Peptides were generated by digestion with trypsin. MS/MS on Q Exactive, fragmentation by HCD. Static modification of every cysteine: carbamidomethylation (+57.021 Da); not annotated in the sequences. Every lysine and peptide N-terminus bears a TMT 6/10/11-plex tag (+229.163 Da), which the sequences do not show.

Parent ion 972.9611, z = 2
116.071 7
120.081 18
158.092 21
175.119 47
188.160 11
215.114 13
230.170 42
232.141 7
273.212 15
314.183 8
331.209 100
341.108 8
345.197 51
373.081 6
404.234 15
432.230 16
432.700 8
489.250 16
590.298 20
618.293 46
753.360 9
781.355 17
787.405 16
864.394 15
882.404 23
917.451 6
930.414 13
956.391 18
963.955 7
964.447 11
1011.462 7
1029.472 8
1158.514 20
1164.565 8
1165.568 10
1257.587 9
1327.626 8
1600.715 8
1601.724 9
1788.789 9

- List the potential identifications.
  * DSGEYTFEVQNDVGR [99%]

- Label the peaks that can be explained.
  120.08 Imm-F, 158.09 y1-NH3, 175.12 y1, 215.11 y2-NH3, 230.17 intact tag, 232.14 y2, 314.18 y3-NH3, 331.21 y3, 345.20 b1, 404.23 a2, 432.23 b2, 489.25 b3, 590.30 a4, 618.29 b4, 753.36 a5, 781.36 b5, 787.41 y7, 864.39 b6-H2O, 882.40 b6, 963.96 precursor-H2O^2, 964.45 precursor-NH3^2, 1011.46 b7-H2O, 1029.47 b7, 1158.51 b8, 1164.57 y10, 1165.57 y10+i, 1257.59 b9, 1327.63 y11, 1600.72 y14, 1601.72 y14+i

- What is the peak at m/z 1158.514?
  Peak m/z 1158.514 -> b8: the first 8 residues (DSGEYTFE), charge 1+.